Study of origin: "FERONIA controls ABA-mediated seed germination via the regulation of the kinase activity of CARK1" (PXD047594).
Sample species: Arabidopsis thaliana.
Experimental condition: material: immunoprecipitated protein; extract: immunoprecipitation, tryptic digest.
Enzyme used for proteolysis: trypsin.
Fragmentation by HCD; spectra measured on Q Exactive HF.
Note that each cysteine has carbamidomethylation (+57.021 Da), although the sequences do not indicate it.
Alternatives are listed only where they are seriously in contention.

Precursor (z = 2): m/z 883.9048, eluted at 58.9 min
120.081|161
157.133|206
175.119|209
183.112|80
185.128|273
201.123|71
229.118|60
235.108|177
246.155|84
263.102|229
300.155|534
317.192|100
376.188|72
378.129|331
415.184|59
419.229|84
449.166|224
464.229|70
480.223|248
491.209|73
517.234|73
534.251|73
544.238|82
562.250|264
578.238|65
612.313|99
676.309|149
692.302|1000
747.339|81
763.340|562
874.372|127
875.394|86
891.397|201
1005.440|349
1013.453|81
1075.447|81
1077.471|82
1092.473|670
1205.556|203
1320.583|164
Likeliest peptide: IADFDLSNQAP[Oxidation]DM[Oxidation]AAR
Assignment confidence: moderate
Peak annotations:
120.081|161 = F immonium
157.133|206 = a2
175.119|209 = y1
183.112|80 = internal-LS-H2O
185.128|273 = b2
201.123|71 = internal-LS
229.118|60 = internal-DL
235.108|177 = internal-DF-CO
246.155|84 = y2
263.102|229 = internal-DF
300.155|534 = b3
317.192|100 = y3
376.188|72 = internal-FDL
378.129|331 = internal-DFD
415.184|59 = unknown
419.229|84 = unknown
449.166|224 = internal-ADFD
464.229|70 = y4
480.223|248 = unknown
491.209|73 = internal-DFDL
517.234|73 = unknown
534.251|73 = a5
544.238|82 = b5-H2O
562.250|264 = b5
578.238|65 = unknown
612.313|99 = unknown
676.309|149 = unknown
692.302|1000 = y6
747.339|81 = unknown
763.340|562 = y7
874.372|127 = y8-NH3
875.394|86 = precursor-NH3^2
891.397|201 = y8
1005.440|349 = y9
1013.453|81 = unknown
1075.447|81 = y10-NH3
1077.471|82 = unknown
1092.473|670 = y10
1205.556|203 = y11
1320.583|164 = y12